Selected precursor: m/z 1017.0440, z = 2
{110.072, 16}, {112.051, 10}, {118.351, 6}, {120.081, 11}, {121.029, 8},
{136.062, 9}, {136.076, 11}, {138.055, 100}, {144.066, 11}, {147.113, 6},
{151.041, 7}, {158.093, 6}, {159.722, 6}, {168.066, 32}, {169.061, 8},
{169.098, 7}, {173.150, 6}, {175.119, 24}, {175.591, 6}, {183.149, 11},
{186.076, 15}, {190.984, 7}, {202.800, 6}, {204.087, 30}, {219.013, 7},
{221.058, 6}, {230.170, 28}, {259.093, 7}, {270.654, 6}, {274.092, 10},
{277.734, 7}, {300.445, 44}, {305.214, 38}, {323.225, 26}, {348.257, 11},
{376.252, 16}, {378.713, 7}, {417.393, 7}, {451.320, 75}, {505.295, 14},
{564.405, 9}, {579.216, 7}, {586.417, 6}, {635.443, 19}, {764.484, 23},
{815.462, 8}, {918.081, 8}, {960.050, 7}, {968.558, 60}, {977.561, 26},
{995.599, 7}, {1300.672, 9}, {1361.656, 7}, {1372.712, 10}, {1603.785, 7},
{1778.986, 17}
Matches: {"(tmtpro)-AES(ph)LQQEVEALK(tmtpro)": "very high"}
PTMs: a TMTpro tag on the N-terminus, phosphorylation on S3 and a TMTpro tag on K12
Molecular formula: C73[13C]14H148N17[15N]4O31P
Error: -0.2 ppm
Matched intensity: 25%
Protein match: Dynactin subunit 1 (DCTN1, Q14203)
Position in protein: 318-329
Precursor neutral mass: 2032.073 Da
Assigned peaks: y1 (451.32), y2 (564.41), y3 (635.44), y4 (764.48), b1 (376.25), b2 (505.30), b5-H3PO4 (815.46), b9-H3PO4 (1300.67), a1 (348.26), whole tag (305.21)

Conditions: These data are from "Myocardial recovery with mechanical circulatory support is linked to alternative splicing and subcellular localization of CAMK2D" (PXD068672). The biological source of the sample is Homo sapiens. Conditions of this sample: material: left ventricular myocardium. The proteins had been digested by trypsin. Instrument: Q Exactive HF-X. Charge deconvolution was applied to those fragments whose charge was readable.